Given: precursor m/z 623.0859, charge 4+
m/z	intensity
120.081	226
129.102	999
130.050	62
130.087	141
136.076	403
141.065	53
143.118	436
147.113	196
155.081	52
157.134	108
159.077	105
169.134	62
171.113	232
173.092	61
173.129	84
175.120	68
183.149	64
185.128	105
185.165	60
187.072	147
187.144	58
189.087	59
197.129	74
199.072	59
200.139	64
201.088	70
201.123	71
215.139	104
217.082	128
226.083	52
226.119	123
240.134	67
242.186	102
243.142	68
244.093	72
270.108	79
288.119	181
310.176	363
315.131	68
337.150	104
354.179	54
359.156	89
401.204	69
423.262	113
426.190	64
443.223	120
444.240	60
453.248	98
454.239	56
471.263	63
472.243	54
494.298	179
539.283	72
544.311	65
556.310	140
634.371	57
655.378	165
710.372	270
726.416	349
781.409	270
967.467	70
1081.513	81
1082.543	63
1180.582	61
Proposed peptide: AVIKENAIENKVVNGEASEALYK
Probability: 99%
Theoretical neutral mass: 2488.3173 Da | Mass error: -1.1 ppm | Bond coverage: 12 of 22 | Precursor neutral mass: 2488.314 Da
Ion assignments:
129.102,y(1)-H2O
130.087,y(1)-NH3
136.076,Imm-Y
141.065,int AS-H2O
143.118,a(2)
147.113,y(1)
157.134,int AI-CO
159.077,int AS
171.113,b(2)
173.092,int EA-CO
185.128,int AI
187.072,int GE
189.087,int SE-CO
199.072,int SE-H2O
201.088,int EA
217.082,int SE
226.083,int EN-H2O
242.186,int IK
244.093,int EN
270.108,int EAS-H2O
288.119,int EAS
310.176,y(2)
315.131,int ENA
359.156,int ASEA
401.204,int SEAL
423.262,y(3)
443.223,int KENA
494.298,y(4)
655.378,b(6)
710.372,y(6)
726.416,b(7)
781.409,y(7)
967.467,y(9)
1081.513,y(10)
1180.582,y(11)

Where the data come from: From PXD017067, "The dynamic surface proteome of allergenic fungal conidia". Conditions of this sample: organism: Alternaria alternata; material: resting conidia. Proteolytic enzyme: trypsin. Instrument of acquisition: Q Exactive.